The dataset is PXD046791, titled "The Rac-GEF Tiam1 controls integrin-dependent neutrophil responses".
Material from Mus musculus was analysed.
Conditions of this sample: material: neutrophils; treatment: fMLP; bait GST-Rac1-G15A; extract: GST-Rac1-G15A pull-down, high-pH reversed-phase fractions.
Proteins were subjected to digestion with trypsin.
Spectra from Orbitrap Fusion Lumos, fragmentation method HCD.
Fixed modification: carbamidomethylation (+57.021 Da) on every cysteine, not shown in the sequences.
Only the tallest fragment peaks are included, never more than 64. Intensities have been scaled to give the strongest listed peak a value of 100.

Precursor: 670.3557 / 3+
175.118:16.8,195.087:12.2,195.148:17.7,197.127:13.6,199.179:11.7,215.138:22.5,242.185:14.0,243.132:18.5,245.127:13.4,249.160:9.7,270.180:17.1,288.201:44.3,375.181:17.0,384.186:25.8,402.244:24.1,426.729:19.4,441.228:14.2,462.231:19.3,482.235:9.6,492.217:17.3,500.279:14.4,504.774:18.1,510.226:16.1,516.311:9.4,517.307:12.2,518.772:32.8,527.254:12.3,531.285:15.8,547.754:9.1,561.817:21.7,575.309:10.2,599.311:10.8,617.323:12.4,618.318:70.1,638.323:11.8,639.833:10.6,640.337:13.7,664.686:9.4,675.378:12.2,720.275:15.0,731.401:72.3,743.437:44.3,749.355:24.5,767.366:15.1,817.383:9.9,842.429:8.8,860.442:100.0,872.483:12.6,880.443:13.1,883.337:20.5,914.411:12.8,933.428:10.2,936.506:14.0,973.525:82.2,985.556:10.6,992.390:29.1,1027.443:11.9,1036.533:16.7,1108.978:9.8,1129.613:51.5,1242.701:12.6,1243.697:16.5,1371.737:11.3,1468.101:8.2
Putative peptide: HGDSLKEIK(+27.99)IEISELNR
Match confidence: 0.90
Modifications: formylation on K9
Molecular formula: C86H145N25O30
Monoisotopic mass: 2008.0589 Da
Precursor error: -6.8 ppm
Intensity explained: 63%
Bond coverage: 13 of 16
Measured neutral mass: 2008.045 Da
Residues whose order the peaks leave open: D3-L5, L15-N16
Peak labels:
175.118:16.8 y1+,195.087:12.2 b2+,195.148:17.7 ?,197.127:13.6 ?,199.179:11.7 ?,215.138:22.5 int(EI-CO),242.185:14.0 int(LK),243.132:18.5 int(EI),245.127:13.4 ?,249.160:9.7 ?,270.180:17.1 int(IK(+27.99)),288.201:44.3 ?,375.181:17.0 b7-H2O++,384.186:25.8 b7++,402.244:24.1 y3+,426.729:19.4 ?,441.228:14.2 ?,462.231:19.3 ?,482.235:9.6 a5+,492.217:17.3 b5-H2O+,500.279:14.4 ?,504.774:18.1 ?,510.226:16.1 b5+,516.311:9.4 ?,517.307:12.2 ?,518.772:32.8 b9++,527.254:12.3 ?,531.285:15.8 y4+,547.754:9.1 ?,561.817:21.7 ?,575.309:10.2 b10++,599.311:10.8 ?,617.323:12.4 ?,618.318:70.1 y5+,638.323:11.8 b6+,639.833:10.6 b11++,640.337:13.7 b11++ M+1,664.686:9.4 p-NH3+++,675.378:12.2 ?,720.275:15.0 ?,731.401:72.3 y6+,743.437:44.3 ?,749.355:24.5 b7-H2O+,767.366:15.1 b7+,817.383:9.9 ?,842.429:8.8 y7-H2O+,860.442:100.0 y7+,872.483:12.6 ?,880.443:13.1 b8+,883.337:20.5 ?,914.411:12.8 ?,933.428:10.2 ?,936.506:14.0 y16++,973.525:82.2 y8+,985.556:10.6 ?,992.390:29.1 ?,1027.443:11.9 ?,1036.533:16.7 b9+,1108.978:9.8 ?,1129.613:51.5 y9+,1242.701:12.6 y10+,1243.697:16.5 y10+ M+1,1371.737:11.3 y11+,1468.101:8.2 ?